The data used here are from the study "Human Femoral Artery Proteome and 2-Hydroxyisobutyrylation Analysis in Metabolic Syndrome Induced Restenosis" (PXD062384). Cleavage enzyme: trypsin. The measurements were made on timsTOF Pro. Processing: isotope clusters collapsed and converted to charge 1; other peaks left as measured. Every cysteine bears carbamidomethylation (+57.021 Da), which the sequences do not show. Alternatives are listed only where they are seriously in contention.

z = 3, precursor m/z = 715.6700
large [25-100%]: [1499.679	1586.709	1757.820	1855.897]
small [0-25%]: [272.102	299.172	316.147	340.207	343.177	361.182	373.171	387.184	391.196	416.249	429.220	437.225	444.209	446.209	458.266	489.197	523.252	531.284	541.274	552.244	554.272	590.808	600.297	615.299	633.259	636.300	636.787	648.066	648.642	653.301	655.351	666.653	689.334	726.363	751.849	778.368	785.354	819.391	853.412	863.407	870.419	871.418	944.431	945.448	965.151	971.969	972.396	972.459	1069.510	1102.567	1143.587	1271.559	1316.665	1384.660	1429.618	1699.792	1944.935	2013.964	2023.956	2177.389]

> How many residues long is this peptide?
Residue count: 21.

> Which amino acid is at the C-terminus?
Histidine, symbol H.

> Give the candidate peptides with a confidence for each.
{"MASVGLSDIAMDTTVTHATSH": "near certain"}

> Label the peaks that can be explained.
b(3)-H2O+ at 272.10 | int. GLSD at 373.17 | b(5)+ at 446.21 | b(6)-H2O+ at 541.27 | y(5)+ at 552.24 | y(12)++ at 636.30 | y(6)+ at 653.30 | y(8)+ at 853.41 | y(19)++ at 971.97 | y(10)+ at 1069.51 | y(12)+ at 1271.56 | y(13)+ at 1384.66 | y(14)+ at 1499.68 | y(15)+ at 1586.71 | y(16)+ at 1699.79 | y(18)+ at 1855.90 | y(20)+ at 2013.96

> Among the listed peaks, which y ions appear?
y5, y6, y8, y10, y12, y13, y14, y15, y16, y18, y19 and y20.